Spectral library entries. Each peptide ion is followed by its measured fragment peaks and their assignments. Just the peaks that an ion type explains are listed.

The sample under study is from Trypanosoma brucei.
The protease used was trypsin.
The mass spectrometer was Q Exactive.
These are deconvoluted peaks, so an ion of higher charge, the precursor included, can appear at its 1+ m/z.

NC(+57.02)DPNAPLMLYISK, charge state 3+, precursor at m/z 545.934
104.05, 17 [M immonium]
129.10, 30 [y(1)-H2O]
130.09, 13 [y(1)-NH3]
136.08, 45 [Y immonium]
147.11, 25 [y(1)]
173.13, 87 [int(IS-CO)]
183.15, 51 [int(PL-CO)]
201.12, 17 [int(IS)]
211.14, 28 [int(PL)]
212.10, 22 [int(PN)]
216.13, 9 [y(2)-H2O]
217.14, 16 [int(LM-CO)]
234.15, 47 [y(2)]
245.13, 21 [int(LM)]
249.16, 14 [int(LY-CO)]
275.08, 39 [b(2)]
277.15, 19 [int(LY)]
283.14, 29 [int(PNA)]
327.13, 11 [int(DPN)]
342.18, 15 [int(PLM)]
347.23, 31 [y(3)]
390.11, 49 [b(3)]
398.17, 8 [int(DPNA)]
408.20, 32 [int(MLY)]
455.27, 11 [int(PLML)]
487.16, 12 [b(4)]
510.29, 46 [y(4)]
521.28, 9 [int(LMLY)]
601.20, 45 [b(5)]
618.33, 25 [int(PLMLY)]
623.38, 44 [y(5)]
655.22, 31 [b(6)-NH3]
672.24, 100 [b(6)]
754.42, 96 [y(6)]
867.50, 47 [y(7)]
964.56, 77 [y(8)]
P(correct): 99%

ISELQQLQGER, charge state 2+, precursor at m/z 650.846
101.07, 46 [Q immonium]
102.06, 29 [E immonium]
173.13, 39 [a(2)]
175.12, 83 [y(1)]
183.11, 42 [b(2)-H2O]
201.12, 40 [b(2)]
312.16, 57 [b(3)-H2O]
330.17, 35 [b(3)]
361.18, 38 [y(3)]
489.24, 35 [y(4)]
602.33, 62 [y(5)]
642.33, 23 [precursor-NH3++]
730.39, 78 [y(6)]
841.42, 17 [y(7)-NH3]
858.44, 100 [y(7)]
971.53, 36 [y(8)]
1100.57, 26 [y(9)]
1187.61, 32 [y(10)]
P(correct): 99%

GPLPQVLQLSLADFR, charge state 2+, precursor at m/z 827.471
101.07, 7 [Q immonium]
120.08, 22 [F immonium]
127.09, 15 [a(2)]
155.08, 45 [b(2)]
175.12, 19 [y(1)]
183.15, 5 [int(PL-CO)]
185.16, 3 [int(VL-CO)]
198.12, 7 [int(PQ-CO)]
211.14, 10 [int(PL)]
213.16, 8 [int(VL)]
226.12, 44 [int(PQ)]
240.17, 4 [a(3)]
268.17, 9 [b(3)]
322.19, 61 [y(2)]
325.19, 33 [int(PQV)]
339.20, 4 [int(LPQ)]
438.27, 11 [int(LPQV)]
566.33, 3 [int(PQVLQ)]
708.37, 30 [y(6)]
821.45, 17 [y(7)]
949.51, 40 [y(8)]
1062.60, 57 [y(9)]
1161.67, 36 [y(10)]
1369.75, 12 [y(12)-NH3]
1386.78, 100 [y(12)]
P(correct): 99%

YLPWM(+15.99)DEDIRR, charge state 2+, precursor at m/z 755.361
102.06, 2 [E immonium]
112.09, 2 [R-NH3 immonium]
136.08, 29 [Y immonium]
159.09, 8 [W immonium]
175.12, 17 [y(1)]
249.16, 20 [a(2)]
277.15, 5 [b(2)]
444.31, 7 [y(3)]
546.20, 6 [int(PWM(+15.99)D)]
559.33, 2 [y(4)]
608.28, 4 [y(9)-H2O++]
608.78, 9 [y(9)-NH3++]
1136.51, 3 [y(8)]
1169.57, 6 [y(9)-CH4SO]
1233.57, 97 [y(9)]
1346.66, 5 [y(10)]
1509.72, 100 [precursor]
P(correct): 95%

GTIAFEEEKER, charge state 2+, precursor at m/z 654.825
102.06, 4 [E immonium]
120.08, 13 [F immonium]
131.08, 4 [a(2)]
141.07, 4 [b(2)-H2O]
159.08, 8 [b(2)]
175.12, 21 [y(1)]
185.13, 5 [int(IA)]
191.12, 6 [int(AF-CO)]
219.11, 5 [int(AF)]
254.15, 44 [b(3)-H2O]
272.16, 16 [b(3)]
304.16, 4 [y(2)]
343.20, 10 [b(4)]
432.26, 8 [y(3)]
510.24, 2 [y(8)-H2O++]
561.30, 11 [y(4)]
575.80, 8 [y(9)++]
690.34, 23 [y(5)]
801.38, 6 [y(6)-H2O]
819.38, 40 [y(6)]
966.45, 100 [y(7)]
1037.49, 95 [y(8)]
1150.57, 6 [y(9)]
1308.65, 41 [precursor]
P(correct): 99%

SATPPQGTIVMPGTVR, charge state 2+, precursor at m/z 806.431
159.08, 2 [b(2)]
175.12, 6 [y(1)]
185.17, 5 [int(IV-CO)]
201.12, 1 [int(TV)]
213.16, 1 [int(IV)]
226.12, 3 [int(PQ)]
258.14, 1 [int(GTV)]
529.31, 6 [y(5)]
660.34, 4 [y(6)]
759.42, 5 [y(7)]
1030.58, 5 [y(10)]
1158.63, 2 [y(11)]
1255.68, 15 [y(12)]
1334.73, 6 [y(13)-H2O]
1352.74, 100 [y(13)]
P(correct): 99%